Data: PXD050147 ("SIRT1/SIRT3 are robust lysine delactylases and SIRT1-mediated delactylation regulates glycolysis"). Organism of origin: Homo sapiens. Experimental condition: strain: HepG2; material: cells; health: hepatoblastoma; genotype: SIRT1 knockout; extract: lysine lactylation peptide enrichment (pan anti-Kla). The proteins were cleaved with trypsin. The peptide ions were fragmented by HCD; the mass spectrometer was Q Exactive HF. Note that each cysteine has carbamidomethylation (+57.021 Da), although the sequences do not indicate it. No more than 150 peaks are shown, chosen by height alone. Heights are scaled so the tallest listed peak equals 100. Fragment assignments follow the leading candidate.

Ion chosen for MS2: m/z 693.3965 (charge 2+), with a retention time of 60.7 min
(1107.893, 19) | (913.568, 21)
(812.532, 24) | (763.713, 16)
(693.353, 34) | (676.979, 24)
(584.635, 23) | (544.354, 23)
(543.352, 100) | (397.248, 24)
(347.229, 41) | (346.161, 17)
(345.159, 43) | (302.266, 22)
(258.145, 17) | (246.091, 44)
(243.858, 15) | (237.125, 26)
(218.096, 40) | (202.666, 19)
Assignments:
ion	m/z
y4+	543.352
b2+	246.091
b3+	345.159
y2+	347.229
a2+	218.096
y7+	812.532
PVK(lac) internal	397.248
y4+ 13C	544.354
y8+	913.568
b3+ 13C	346.161
Potential peptides:
1. NMVQTAVVPVK(lac)K: 80%
2. NMVQTAVVPVKK(lac): 5%
3. none of these: 15%
Precursor neutral mass: 1384.778 Da